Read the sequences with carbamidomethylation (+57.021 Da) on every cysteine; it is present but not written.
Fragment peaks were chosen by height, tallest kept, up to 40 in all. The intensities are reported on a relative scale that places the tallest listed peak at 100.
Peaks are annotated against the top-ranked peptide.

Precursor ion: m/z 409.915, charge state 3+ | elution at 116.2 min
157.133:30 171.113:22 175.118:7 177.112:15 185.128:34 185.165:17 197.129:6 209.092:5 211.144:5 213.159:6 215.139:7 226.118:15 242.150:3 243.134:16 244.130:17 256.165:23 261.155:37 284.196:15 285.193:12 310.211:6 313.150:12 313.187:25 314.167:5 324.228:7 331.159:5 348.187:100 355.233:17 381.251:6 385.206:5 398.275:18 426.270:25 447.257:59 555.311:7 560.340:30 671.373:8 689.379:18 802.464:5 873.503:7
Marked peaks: int IA-CO = 157.133 | b2+ = 171.113 | int IA = 185.128 | int LV-CO = 185.165 | int LV = 213.159 | int LE-CO = 215.139 | int LE = 243.134 | y2-NH3+ = 244.130 | int IAA = 256.165 | y2+ = 261.155 | b3+ = 284.196 | y3-NH3+ = 331.159 | y3+ = 348.187 | b4+ = 355.233 | int AALE = 385.206 | a5+ = 398.275 | b5+ = 426.270 | y4+ = 447.257 | y5+ = 560.340 | y6-H2O+ = 671.373 | y6+ = 689.379 | y7+ = 802.464 | y8+ = 873.503
Likeliest peptide: GLIAALELVSNK (high)
Mods: none; Calculated monoisotopic mass: 1226.7234 Da; Intensity explained: 80%; Protein match: Aminotransferase, class III family (SPO1166, Q5LU89); Species: Ruegeria pomeroyi

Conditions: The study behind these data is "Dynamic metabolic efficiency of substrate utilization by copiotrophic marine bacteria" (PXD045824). Species listed for the study: Alteromonas macleodii and Ruegeria pomeroyi DSS-3. Recorded for this sample: strain: DSS-3; material: cells; medium: acetate. Enzymatic digestion was performed using trypsin. Acquisition was done on Orbitrap Fusion.